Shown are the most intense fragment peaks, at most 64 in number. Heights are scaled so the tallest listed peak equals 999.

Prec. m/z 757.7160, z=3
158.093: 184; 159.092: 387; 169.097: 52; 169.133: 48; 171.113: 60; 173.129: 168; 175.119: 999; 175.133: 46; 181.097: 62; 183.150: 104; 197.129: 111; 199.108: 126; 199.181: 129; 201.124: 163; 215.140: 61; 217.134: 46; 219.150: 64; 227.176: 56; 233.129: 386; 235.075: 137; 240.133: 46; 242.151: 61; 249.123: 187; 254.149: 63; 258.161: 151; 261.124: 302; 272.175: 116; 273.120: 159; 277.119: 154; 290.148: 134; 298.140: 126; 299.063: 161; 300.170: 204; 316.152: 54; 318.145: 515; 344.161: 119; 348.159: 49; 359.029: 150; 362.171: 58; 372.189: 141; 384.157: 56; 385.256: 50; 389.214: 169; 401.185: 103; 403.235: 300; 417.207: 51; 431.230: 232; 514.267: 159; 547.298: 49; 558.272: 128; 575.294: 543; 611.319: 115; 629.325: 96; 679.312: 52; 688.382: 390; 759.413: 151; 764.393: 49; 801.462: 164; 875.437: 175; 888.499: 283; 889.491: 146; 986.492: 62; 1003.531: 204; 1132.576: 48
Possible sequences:
  YPTPYGITVFEN(deam)SIIWVDR (prob. 99%)
Modifications: deamidation on N12
Chemical formula: C108H155N23O31
Share of listed intensity explained: 78%
From protein: Low-density lipoprotein receptor-related protein 2 (LRP2, P98164)
Order taken from the database: Y1-P2, P4-G6, I7-F10
Peak identities:
mz,ion
158.093,y1-NH3+
159.092,W immonium
171.113,internal-GI
173.129,internal-TV-CO
175.119,y1+
181.097,internal-PT-H2O
197.129,internal-IT-H2O
199.108,internal-PT
199.181,internal-II-CO
201.124,internal-TV
215.140,internal-IT
227.176,internal-II
233.129,a2+
249.123,internal-FE-CO
261.124,b2+
272.175,internal-IW-CO
273.120,y2-NH3+
277.119,internal-FE
290.148,y2+
298.140,internal-N(deam)SI-H2O
300.170,internal-IW
316.152,internal-N(deam)SI
318.145,internal-PYG
344.161,b3-H2O+
362.171,b3+
372.189,y3-NH3+
389.214,y3+
401.185,internal-WVD
431.230,internal-PYGI
514.267,internal-IWVD
558.272,y4-NH3+
575.294,y4+
679.312,b6+
688.382,y5+
801.462,y6+
875.437,b8-H2O+
888.499,y7+
986.492,y8-NH3+
1003.531,y8+
1132.576,y9+

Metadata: Biological source: Homo sapiens. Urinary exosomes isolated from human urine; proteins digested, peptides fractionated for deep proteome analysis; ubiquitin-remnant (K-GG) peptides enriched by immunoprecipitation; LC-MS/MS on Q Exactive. The sample: material: urinary exosomes. The protease here was trypsin. Fragmentation: HCD.